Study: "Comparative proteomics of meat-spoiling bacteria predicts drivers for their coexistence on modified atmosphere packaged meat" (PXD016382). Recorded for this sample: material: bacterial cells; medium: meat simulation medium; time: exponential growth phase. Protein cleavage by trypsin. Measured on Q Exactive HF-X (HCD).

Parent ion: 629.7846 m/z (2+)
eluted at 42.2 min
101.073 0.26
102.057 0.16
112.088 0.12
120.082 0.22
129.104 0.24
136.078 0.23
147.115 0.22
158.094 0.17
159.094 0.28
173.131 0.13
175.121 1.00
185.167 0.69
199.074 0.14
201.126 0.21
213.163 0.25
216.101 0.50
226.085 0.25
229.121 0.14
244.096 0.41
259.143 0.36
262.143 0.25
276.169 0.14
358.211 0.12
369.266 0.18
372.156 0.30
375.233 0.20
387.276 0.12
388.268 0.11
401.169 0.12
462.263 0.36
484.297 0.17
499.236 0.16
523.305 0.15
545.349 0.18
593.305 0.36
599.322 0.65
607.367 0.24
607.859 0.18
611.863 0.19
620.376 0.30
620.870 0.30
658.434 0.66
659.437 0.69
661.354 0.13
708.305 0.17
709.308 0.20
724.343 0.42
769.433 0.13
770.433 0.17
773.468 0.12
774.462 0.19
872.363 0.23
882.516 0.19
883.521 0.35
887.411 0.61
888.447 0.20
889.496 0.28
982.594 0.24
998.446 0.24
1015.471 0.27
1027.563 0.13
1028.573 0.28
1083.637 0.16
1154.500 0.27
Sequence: NEQYMMSLDK - 99%
Elemental formula: C52H83N13O19S2
Monoisotopic mass: 1257.5370 Da
Error: +14.0 ppm
Intensity explained: 32%
Bonds covered: 8 of 9
Taxon: Carnobacterium maltaromaticum
Observed mass: 1257.555 Da
Labelled peaks: imm Q (101.073) | imm E (102.057) | y1-H2O (129.104) | imm Y (136.078) | y1 (147.115) | a2 (216.101) | b2-H2O (226.085) | b2 (244.096) | y2 (262.143) | b3 (372.156) | y3 (375.233) | y4 (462.263) | y8-H2O 2+ (499.236) | y5 (593.305) | y6 (724.343) | y7 (887.411) | y8-NH3 (998.446) | y8 (1015.471)
Likely also present: VLRDDLGIVTR/2 at m/z 628.88, with y1 (175.121) | b2 (213.163) | y2 (276.169) | b3 (369.266) | b4 (484.297) | y5 (545.349) | b5 (599.322) | y6 (658.434) | b7 (769.433) | b8 (882.516)